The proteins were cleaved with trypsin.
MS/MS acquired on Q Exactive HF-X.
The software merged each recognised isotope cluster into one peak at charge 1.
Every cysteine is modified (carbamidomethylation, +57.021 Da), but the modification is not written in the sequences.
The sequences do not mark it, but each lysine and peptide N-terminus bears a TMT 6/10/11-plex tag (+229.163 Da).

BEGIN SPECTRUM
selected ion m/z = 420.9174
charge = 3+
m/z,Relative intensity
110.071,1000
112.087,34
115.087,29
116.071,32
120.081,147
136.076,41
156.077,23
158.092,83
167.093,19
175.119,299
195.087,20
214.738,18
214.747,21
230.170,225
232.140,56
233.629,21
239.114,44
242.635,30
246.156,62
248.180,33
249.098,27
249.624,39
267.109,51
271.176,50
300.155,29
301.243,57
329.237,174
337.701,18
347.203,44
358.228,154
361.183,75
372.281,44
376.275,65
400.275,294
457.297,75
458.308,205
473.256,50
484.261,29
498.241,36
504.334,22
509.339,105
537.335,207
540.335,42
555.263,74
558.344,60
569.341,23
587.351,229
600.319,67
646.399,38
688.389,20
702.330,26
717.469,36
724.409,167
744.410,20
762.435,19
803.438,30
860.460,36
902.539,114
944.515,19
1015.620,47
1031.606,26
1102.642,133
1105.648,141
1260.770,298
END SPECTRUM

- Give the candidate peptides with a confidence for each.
  #1 VAHHEGLIR (secure)

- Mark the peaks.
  [(110.071, "H immonium"), (112.087, "R-NH3 immonium"), (158.092, "y1-NH3"), (175.119, "y1"), (230.170, "tag ion"), (239.114, "internal HE-CO"), (249.098, "internal HE-H2O"), (267.109, "internal HE"), (271.176, "y2-NH3"), (300.155, "internal EGL"), (301.243, "a1"), (329.237, "b1"), (337.701, "b4++"), (372.281, "a2"), (400.275, "b2"), (458.308, "y4"), (509.339, "a3"), (537.335, "b3"), (569.341, "y5-H2O"), (587.351, "y5"), (724.409, "y6"), (803.438, "b5"), (860.460, "b6")]

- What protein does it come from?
  Switch-associated protein 70 (SWAP70, Q9UH65), residues 538 to 546.